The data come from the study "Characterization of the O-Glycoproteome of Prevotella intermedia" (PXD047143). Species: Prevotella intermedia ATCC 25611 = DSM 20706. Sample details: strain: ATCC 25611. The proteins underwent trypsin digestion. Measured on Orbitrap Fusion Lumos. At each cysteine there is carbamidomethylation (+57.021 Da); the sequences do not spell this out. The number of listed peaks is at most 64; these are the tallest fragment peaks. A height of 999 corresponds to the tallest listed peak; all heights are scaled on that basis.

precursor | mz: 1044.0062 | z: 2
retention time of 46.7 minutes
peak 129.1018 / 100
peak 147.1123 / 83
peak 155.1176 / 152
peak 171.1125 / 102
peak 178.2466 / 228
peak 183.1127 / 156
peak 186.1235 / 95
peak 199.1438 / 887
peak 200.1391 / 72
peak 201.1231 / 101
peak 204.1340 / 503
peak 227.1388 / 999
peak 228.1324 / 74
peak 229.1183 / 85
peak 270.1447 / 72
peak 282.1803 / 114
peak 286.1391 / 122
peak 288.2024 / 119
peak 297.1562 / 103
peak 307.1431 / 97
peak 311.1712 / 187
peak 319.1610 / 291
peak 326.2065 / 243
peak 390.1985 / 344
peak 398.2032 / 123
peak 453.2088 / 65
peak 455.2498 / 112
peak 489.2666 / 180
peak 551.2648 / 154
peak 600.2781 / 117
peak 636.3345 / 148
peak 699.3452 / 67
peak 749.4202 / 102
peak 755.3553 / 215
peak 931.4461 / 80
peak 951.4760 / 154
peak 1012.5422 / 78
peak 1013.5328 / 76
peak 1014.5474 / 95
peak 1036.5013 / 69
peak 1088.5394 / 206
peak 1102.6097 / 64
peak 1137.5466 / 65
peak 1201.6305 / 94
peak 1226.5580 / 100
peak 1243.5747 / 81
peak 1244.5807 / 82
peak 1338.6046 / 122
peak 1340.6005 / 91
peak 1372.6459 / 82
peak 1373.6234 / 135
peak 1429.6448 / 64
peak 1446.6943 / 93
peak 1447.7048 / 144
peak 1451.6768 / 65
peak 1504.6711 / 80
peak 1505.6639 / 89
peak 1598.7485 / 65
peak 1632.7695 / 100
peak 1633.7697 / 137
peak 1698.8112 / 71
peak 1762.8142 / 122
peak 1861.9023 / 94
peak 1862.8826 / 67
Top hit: (+26.02)-TVVEGEGGMIHSDIFVADGK - highly likely, 85%
Modified residues: an acetaldehyde adduct on the N-terminus; Monoisotopic mass: 2086.0041 Da; Neutral mass: 2085.998 Da; Residues whose order the peaks leave open: T1-V2, G5-E6, S12-D13
What each peak is:
129.10: y1-H2O
147.11: y1
171.11: int VA
186.12: y2-H2O
199.14: a2
201.12: int VE-CO
204.13: y2
227.14: b2
229.12: int VE
286.14: int VEG
319.16: y3
326.21: b3
390.20: y4
453.21: int IHSD
455.25: b4
489.27: y5
636.33: y6
749.42: y7
755.36: b8
951.48: y9
1088.54: y10
1201.63: y11
1338.60: b13
1372.65: y13-NH3
1446.69: y14
1447.70: y14 13C
1451.68: b14
1598.75: b15
1632.77: y16
1633.77: y16 13C